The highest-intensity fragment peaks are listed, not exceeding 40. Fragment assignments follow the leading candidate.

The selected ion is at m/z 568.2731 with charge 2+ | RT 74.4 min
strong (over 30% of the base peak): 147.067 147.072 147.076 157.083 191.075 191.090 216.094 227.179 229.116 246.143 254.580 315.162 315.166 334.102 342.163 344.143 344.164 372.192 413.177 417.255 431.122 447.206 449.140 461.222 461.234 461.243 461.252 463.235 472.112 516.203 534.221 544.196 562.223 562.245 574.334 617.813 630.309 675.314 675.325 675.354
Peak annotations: 246.143 y3; 344.143 int(DDL); 431.122 b4-H2O; 449.140 b4; 675.314 b6; 147.076 y2; 315.166 int(TNV); 334.102 b3; 461.234 y5; 534.221 a5; 562.223 b5
Call: SMDDLITNVGA
Assignment confidence: 0.99
Runners-up: n/a
Chemical formula: C46H78N12O19S
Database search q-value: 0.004
Source protein: Large ribosomal subunit protein P1 (P29763)
Position in protein: 54-64
Organism: Chlamydomonas reinhardtii
Specificity: one end was not made by the enzyme
Order taken from the database: S1-D3, T7-N8, G10-A11

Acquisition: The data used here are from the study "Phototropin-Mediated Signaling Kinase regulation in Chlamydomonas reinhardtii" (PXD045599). Organism of origin: Chlamydomonas reinhardtii. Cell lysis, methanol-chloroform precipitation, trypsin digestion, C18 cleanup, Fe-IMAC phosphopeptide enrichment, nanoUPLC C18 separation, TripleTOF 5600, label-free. The proteins were cleaved with trypsin. Which instrument? TripleTOF 5600.